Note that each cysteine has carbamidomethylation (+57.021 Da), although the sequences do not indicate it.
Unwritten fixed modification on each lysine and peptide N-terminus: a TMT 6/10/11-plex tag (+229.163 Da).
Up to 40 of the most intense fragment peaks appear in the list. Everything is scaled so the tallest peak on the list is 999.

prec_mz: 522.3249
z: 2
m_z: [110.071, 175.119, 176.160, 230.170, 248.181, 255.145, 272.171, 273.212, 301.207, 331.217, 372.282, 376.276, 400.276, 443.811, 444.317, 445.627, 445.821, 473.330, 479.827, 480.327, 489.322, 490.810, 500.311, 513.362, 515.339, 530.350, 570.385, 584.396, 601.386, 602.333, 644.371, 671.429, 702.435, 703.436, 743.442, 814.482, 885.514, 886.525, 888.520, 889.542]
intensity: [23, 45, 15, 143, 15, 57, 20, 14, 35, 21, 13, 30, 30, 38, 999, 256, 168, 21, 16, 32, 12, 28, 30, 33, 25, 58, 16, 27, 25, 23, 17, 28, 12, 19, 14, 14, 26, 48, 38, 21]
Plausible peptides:
1) AVLASTPR	probable
Modified residues: only the fixed ones
Elemental formula: C43[13C]4H83N12[15N]O13
Error: +1.4 ppm
Bond coverage: 7 of 7
Measured neutral mass: 1042.635 Da
Annotation:
mz,ion
175.119,y1 +R
272.171,y2 +P
644.371,y6
743.442,y7 +V
301.207,b1 +A
400.276,b2 +V
513.362,b3 +L
584.396,b4 +A
671.429,b5 +S
255.145,y2-NH3
273.212,a1
372.282,a2
230.170,cleaved tag

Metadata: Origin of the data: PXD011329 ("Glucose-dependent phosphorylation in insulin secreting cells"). Derived from Rattus norvegicus. Conditions of this sample: strain: INS-1E; material: cell lysate; medium: Krebs-Ringer bicarbonate HEPES buffer; multiplexed conditions: high glucose 16.7 mM and low glucose 2.5 mM at 5, 30 and 60 min. Enzyme used for proteolysis: trypsin. Acquisition was done on LTQ Orbitrap Elite.